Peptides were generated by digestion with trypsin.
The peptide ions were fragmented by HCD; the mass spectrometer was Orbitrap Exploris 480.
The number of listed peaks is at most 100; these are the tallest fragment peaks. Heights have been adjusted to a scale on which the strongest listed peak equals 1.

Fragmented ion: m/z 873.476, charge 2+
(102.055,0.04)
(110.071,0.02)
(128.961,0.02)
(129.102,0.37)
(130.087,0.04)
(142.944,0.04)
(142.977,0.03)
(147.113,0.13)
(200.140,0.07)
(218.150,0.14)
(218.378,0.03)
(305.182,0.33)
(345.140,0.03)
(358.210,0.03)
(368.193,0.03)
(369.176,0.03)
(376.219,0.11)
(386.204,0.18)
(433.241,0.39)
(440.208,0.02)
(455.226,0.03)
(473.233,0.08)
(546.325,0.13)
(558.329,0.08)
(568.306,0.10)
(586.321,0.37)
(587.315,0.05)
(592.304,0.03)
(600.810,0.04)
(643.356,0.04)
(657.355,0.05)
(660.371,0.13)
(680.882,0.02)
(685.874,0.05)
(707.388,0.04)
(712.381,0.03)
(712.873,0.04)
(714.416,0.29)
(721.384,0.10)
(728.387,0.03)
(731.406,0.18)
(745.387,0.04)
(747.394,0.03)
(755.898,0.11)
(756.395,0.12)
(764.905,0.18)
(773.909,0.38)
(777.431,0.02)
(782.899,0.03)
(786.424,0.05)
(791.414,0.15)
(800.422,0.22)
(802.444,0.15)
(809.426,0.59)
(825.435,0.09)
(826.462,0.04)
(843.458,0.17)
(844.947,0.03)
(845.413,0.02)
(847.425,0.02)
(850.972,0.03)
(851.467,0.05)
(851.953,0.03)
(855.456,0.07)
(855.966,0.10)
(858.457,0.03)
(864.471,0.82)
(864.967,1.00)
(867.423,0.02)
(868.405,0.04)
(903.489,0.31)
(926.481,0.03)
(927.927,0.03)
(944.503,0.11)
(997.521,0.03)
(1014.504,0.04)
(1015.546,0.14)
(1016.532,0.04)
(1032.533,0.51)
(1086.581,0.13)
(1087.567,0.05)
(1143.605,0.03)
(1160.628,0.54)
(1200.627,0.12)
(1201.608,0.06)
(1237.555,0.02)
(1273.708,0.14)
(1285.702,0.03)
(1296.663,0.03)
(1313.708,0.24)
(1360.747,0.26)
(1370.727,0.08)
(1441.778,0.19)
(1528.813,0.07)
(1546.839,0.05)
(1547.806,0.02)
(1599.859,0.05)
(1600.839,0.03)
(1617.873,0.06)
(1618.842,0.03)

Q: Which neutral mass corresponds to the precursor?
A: First m/z − 1.00728, then × 2: 1744.937 Da.

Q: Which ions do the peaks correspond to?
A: y1 at 147.113 | y2 at 218.150 | y3 at 305.182 | y4 at 376.219 | y5 at 433.241 | y6 at 546.325 | y7 at 660.371 | y8 at 731.406 | y9 at 802.444 | y10 at 903.489 | y11 at 1032.533 | y12 at 1160.628 | y13 at 1273.708 | y14 at 1360.747 | y14 2+ at 680.882 | y16 2+ at 773.909 | y17 2+ at 809.426 | b2 at 200.140 | b4 at 386.204 | b5 at 473.233 | b6 at 586.321 | b7 at 714.416 | b8 at 843.458 | b9 at 944.503 | b10 at 1015.546 | b11 at 1086.581 | b12 at 1200.627 | b12 2+ at 600.810 | b13 at 1313.708 | b13 2+ at 657.355 | b14 at 1370.727 | b14 2+ at 685.874 | b15 at 1441.778 | b15 2+ at 721.384 | b16 at 1528.813 | b16 2+ at 764.905 | b17 2+ at 800.422 | y1-H2O at 129.102 | y1-NH3 at 130.087 | y4-H2O at 358.210 | y12-NH3 at 1143.605 | b4-H2O at 368.193 | b4-NH3 at 369.176 | b5-H2O at 455.226 | b6-H2O at 568.306 | b10-H2O at 997.521 | b12-NH3 2+ at 592.304 | b15-H2O 2+ at 712.381 | b15-NH3 2+ at 712.873 | b16-H2O 2+ at 755.898 | b16-NH3 2+ at 756.395 | b17-H2O 2+ at 791.414 | a6 at 558.329 | precursor-H2O 2+ at 864.471 | precursor-NH3 2+ at 864.967 | AGES internal at 345.140 | imm(E) at 102.055

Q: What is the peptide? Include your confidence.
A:
1. KAGESIKETAANIGASAK: 0.99